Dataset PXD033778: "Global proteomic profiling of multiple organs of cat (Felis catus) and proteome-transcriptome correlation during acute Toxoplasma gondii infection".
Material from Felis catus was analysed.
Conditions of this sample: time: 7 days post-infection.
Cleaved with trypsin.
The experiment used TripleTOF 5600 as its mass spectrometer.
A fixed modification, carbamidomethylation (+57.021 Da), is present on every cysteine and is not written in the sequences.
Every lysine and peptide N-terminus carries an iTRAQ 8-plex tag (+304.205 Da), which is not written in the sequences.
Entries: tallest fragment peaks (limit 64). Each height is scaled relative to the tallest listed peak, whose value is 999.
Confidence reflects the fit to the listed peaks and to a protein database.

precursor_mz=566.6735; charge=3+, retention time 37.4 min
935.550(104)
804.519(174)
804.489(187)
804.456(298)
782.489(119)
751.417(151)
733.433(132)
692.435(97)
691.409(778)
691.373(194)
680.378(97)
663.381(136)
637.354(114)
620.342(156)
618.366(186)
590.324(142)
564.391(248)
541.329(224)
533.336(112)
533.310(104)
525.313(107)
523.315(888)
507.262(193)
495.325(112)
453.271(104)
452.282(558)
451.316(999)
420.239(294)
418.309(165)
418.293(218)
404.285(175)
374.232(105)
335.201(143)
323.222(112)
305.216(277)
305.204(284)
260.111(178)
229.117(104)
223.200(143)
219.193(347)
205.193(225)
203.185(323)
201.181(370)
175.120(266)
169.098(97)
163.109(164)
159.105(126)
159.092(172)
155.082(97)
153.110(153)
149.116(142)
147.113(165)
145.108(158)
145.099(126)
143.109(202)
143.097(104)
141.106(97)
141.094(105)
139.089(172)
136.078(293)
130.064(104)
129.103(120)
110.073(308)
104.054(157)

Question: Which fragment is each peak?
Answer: y1 (451.316) | y2 (564.391) | b1 (452.282) | b2 (523.315) | b4 (691.409) | b5 (804.489) | b6 (935.550) | a2 (495.325) | imm M (104.054)

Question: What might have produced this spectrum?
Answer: {"FAPAIMQALK": 0.99}